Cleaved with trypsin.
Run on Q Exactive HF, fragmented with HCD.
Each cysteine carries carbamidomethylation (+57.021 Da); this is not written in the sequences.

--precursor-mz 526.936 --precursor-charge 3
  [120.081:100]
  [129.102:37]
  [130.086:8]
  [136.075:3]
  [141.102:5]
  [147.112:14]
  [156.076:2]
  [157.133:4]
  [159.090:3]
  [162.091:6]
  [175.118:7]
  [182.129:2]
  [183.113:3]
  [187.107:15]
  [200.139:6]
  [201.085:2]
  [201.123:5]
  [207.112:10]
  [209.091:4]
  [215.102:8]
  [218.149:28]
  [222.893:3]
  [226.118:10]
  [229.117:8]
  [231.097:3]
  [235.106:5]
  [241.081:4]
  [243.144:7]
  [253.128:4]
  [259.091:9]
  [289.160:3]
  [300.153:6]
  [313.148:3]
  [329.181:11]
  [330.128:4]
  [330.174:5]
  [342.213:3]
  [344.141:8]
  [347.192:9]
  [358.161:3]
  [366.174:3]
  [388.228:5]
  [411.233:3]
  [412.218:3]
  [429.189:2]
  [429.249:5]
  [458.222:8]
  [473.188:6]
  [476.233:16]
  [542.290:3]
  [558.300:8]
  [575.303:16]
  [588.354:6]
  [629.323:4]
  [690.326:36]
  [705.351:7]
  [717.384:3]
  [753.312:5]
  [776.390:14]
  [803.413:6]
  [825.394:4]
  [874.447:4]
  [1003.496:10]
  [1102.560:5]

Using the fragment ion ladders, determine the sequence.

Neutral precursor mass: 1577.786 Da, from m/z 526.936 at charge 3+.

From a start of water plus a proton (19.018), the y ions read from the C-terminal end:
y1 147.112: +128.094 = K
y2 218.149: +71.037 = A
y3 347.192: +129.043 = E
y4 476.233: +129.041 = E
y5 575.303: +99.070 = V
y6 690.326: +115.023 = D
y7 803.413: +113.087 = L/I
y8 874.447: +71.034 = A
y9 1003.496: +129.049 = E
y10 1102.560: +99.064 = V
Difference between MH+ and the last y ion: 476.23 = a gap, not read here

b ladder as read from the N-terminus, with a proton (1.007) as the base:
b2 235.106: +234.099 = a mass that would fit A + Y, or F + S, or H + P
b(n) 705.351: +470.245 = a gap, not read here
b(n) 776.390: +71.039 = A

b 235.106 plus y 1102.560 differs from the neutral mass plus two protons by 242.13 = a mass that would fit E + L/I, or K + N

Putting the steps together: <234.099><242.13>VEALDVEEAK. This is not a full sequence. Each L may be isoleucine.

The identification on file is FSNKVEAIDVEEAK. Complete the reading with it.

Gap 234.099 -> FS (234.100)
Gap 242.13 -> NK (242.138)
Whole peptide: calculated 1577.794 Da, measured 1577.786.

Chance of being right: 99%
Matched peaks: imm F at 120.081; y1-H2O at 129.102; y1-NH3 at 130.086; y1 at 147.112; DV-CO internal at 187.107; y2-H2O at 200.139; EA internal at 201.085; y2-NH3 at 201.123; a2 at 207.112; DV internal at 215.102; y2 at 218.149; VE internal at 229.117; EE-CO internal at 231.097; b2 at 235.106; EE-H2O internal at 241.081; NK internal at 243.144; EE internal at 259.091; VEA internal at 300.153; y3-H2O at 329.181; EEA internal at 330.128; SNK internal at 330.174; NKV internal at 342.213; DVE internal at 344.141; y3 at 347.192; VEE internal at 358.161; y4-H2O at 458.222; DVEE internal at 473.188; y4 at 476.233; b5-H2O at 558.300; y5 at 575.303; y6 at 690.326; b6 at 705.351; b7 at 776.390; y7 at 803.413; y8 at 874.447; y9 at 1003.496; y10 at 1102.560